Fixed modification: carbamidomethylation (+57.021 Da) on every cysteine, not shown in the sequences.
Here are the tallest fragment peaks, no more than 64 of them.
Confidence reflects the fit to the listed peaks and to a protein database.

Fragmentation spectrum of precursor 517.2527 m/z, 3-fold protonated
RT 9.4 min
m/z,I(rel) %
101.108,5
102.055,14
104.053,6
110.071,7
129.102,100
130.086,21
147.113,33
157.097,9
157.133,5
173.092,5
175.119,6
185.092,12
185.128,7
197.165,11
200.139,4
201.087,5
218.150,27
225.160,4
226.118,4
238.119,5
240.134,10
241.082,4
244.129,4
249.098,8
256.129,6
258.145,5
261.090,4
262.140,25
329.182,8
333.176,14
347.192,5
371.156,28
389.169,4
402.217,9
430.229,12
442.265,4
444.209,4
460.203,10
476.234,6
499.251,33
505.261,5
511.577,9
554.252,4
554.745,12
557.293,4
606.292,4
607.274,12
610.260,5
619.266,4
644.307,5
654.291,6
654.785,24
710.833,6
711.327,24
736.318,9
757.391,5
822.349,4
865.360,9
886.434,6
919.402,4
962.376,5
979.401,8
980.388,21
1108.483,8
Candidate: KLAEKDEEMEQ[+0.9840]AK (very high, 99%)
Error: +1.4 ppm
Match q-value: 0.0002
Measured neutral mass: 1548.736 Da
Residues whose order the peaks leave open: none
Identified fragments:
m/z 129.102: y1-H2O
m/z 147.113: y1
m/z 218.150: y2
m/z 711.327: y12++
m/z 654.785: y11++
m/z 980.388: y8
m/z 130.086: y1-NH3
m/z 102.055: immonium E
m/z 607.274: y5
m/z 554.745: y9++
m/z 865.360: y7
m/z 511.577: precursor-NH3+++
m/z 736.318: y6
m/z 329.182: y3-H2O
m/z 1108.483: y9
m/z 476.234: y4
m/z 104.053: immonium M
m/z 347.192: y3
m/z 962.376: y8-H2O
m/z 101.108: a1
m/z 610.260: y10-H2O++
m/z 444.209: internal AEKD
m/z 200.139: y2-H2O
m/z 442.265: b4
m/z 619.266: y10++
m/z 225.160: b2-NH3

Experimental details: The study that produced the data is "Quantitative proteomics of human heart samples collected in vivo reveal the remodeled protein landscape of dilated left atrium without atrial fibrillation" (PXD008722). The sample was prepared from Homo sapiens. Experimental condition: material: right atrium biopsy; clinical group: mitral valve regurgitation; fraction: 5. The digestion used trypsin. Acquired on Q Exactive with HCD.